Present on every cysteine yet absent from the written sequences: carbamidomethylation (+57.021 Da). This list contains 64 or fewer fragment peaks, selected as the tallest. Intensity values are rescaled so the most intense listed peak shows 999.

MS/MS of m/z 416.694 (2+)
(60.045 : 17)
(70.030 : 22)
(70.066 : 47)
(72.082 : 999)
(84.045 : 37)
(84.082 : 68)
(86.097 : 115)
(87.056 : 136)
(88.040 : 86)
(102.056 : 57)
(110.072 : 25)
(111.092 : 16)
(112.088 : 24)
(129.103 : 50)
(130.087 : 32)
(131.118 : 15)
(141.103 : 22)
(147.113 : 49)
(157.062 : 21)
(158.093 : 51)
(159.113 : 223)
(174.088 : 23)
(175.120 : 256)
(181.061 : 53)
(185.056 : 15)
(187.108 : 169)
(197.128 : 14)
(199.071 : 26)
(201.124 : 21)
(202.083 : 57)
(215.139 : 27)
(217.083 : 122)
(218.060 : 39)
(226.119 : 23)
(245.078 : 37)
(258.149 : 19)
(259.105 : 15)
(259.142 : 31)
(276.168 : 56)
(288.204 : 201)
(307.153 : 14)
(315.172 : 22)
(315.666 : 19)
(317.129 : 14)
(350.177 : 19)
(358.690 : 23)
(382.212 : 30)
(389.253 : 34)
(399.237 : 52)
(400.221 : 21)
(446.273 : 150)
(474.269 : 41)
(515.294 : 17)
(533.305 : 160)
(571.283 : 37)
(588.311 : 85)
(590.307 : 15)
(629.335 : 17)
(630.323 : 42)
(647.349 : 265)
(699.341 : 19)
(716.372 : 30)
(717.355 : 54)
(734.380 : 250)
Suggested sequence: DENGELR, probability 98%
Mods: none; Calculated monoisotopic mass: 831.3723 Da; Explained intensity: 31%
Fragment assignments:
mz,ion
175.120,y1
288.204,y2
474.269,y4
588.311,y5
717.355,y6
245.078,b2
158.093,y1-17
399.237,y3-18
400.221,y3-17
571.283,y5-17
699.341,y6-18
350.177,y6-18^2+
88.040,a1
217.083,a2
84.045,imm E-18
86.097,imm L/I
87.056,imm N
102.056,imm E
112.088,imm R-17
Apparently also in the isolation window: VSNSGITR, 2+, precursor 417.23. Ions: b2 187.108, y2 276.168, y3 389.253, y4 446.273, y5 533.305, y6 647.349, y7 734.380

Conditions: The sample derives from Homo sapiens. The study maps proteins released by human myeloid cells undergoing TNF-induced apoptosis or necroptosis using label-free proteomics in time-course experiments. These runs are total proteomes of cells treated with vehicle, a caspase inhibitor, or TNF plus a SMAC mimetic for 1 to 7 hours. The sample: time: 7 h; method: label-free. The proteins had been digested by trypsin. Precursor fragmentation: HCD.